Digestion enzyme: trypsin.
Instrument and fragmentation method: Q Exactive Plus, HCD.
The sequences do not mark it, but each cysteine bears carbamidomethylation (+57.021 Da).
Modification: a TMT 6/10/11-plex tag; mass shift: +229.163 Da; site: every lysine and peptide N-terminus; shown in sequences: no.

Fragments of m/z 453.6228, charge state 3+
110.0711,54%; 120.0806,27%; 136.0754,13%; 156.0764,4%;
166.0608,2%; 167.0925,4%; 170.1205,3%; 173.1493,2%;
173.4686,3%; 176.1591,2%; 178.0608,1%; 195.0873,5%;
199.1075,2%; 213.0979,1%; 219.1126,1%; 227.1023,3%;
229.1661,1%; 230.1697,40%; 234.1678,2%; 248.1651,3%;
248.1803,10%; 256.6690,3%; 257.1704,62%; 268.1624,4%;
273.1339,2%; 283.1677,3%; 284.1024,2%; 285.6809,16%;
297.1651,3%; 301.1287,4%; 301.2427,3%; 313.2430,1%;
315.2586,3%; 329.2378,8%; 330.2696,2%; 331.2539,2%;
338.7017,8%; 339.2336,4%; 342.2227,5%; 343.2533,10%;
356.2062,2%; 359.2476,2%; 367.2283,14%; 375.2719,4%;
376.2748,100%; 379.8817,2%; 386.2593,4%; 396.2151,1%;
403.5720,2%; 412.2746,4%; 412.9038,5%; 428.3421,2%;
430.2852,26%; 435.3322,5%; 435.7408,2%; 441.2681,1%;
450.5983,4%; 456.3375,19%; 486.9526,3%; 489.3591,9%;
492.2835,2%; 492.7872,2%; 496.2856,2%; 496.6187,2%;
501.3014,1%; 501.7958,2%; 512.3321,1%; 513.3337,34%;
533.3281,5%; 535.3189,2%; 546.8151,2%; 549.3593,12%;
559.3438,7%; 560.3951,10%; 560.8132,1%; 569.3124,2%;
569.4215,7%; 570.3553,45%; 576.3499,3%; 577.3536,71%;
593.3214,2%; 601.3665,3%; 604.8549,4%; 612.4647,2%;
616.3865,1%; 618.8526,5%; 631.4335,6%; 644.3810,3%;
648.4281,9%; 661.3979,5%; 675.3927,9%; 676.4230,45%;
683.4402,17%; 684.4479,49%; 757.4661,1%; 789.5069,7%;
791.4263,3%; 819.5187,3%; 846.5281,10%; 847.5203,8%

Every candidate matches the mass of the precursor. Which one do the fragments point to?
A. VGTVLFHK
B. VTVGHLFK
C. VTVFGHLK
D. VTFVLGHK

The answer is D.

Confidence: high, 99%
Fragment assignments:
ion	m/z
y(1)	376.2748
b(3)	577.3536
y(2)^2	257.1704
imm. H	110.0711
y(3)	570.3553
b(4)	676.4230
tag ion	230.1697
y(2)	513.3337
imm. F	120.0806
b(2)	430.2852
y(4)	683.4402
y(3)^2	285.6809
a(3)	549.3593
b(6)	846.5281
a(4)	648.4281
b(1)	329.2378
b(5)	789.5069
b(3)-H2O	559.3438
y(4)^2	342.2227
GH internal	195.0873
GH-CO internal	167.0925
b(2)-H2O	412.2746
a(1)	301.2427
y(1)-NH3	359.2476